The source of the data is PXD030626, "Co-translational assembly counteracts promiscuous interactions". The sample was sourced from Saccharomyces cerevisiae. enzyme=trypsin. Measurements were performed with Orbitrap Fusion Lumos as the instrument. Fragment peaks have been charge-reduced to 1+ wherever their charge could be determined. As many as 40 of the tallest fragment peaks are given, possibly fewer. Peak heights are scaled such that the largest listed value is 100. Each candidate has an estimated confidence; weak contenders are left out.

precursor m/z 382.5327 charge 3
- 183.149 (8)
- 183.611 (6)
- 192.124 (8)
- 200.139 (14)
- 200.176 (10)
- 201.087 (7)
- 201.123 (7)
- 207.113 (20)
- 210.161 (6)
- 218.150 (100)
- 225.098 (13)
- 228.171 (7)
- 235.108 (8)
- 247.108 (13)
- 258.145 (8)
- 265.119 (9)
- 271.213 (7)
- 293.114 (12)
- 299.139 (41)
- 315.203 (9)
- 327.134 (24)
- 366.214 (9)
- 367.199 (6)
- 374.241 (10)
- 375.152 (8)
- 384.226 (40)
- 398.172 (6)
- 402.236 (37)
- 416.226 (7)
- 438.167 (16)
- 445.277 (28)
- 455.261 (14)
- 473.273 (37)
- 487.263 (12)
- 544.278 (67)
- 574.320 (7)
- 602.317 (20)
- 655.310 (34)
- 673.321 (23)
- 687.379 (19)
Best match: KVSSAEYYAK
ID confidence: very strong
Molecular formula: C52H80N12O17; Calculated monoisotopic mass: 1144.5764 Da; Precursor error: -0.1 ppm; Matched intensity: 82%; Cleavages seen: 6 of 9; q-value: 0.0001; Protein match: Large ribosomal subunit protein uL13A (RPL16A, P26784); Residues: 161-170; Protein's organism: Saccharomyces cerevisiae; Order not shown by the fragments: K1-V2, A9-K10
Peak annotations:
- 183.149 (8) ?
- 183.611 (6) ?
- 192.124 (8) ?
- 200.139 (14) y_2-H2O
- 200.176 (10) a_2
- 201.087 (7) int. AE
- 201.123 (7) y_2-NH3
- 207.113 (20) int. YA-CO
- 210.161 (6) b_2-H2O
- 218.150 (100) y_2
- 225.098 (13) ?
- 228.171 (7) b_2
- 235.108 (8) int. YA
- 247.108 (13) ?
- 258.145 (8) ?
- 265.119 (9) int. EY-CO
- 271.213 (7) ?
- 293.114 (12) int. EY
- 299.139 (41) int. YY-CO
- 315.203 (9) b_3
- 327.134 (24) int. YY
- 366.214 (9) ?
- 367.199 (6) ?
- 374.241 (10) a_4
- 375.152 (8) int. SSAE
- 384.226 (40) b_4-H2O
- 398.172 (6) int. YYA
- 402.236 (37) b_4
- 416.226 (7) ?
- 438.167 (16) ?
- 445.277 (28) a_5
- 455.261 (14) b_5-H2O
- 473.273 (37) b_5
- 487.263 (12) ?
- 544.278 (67) y_4
- 574.320 (7) a_6
- 602.317 (20) b_6
- 655.310 (34) y_5-H2O
- 673.321 (23) y_5
- 687.379 (19) ?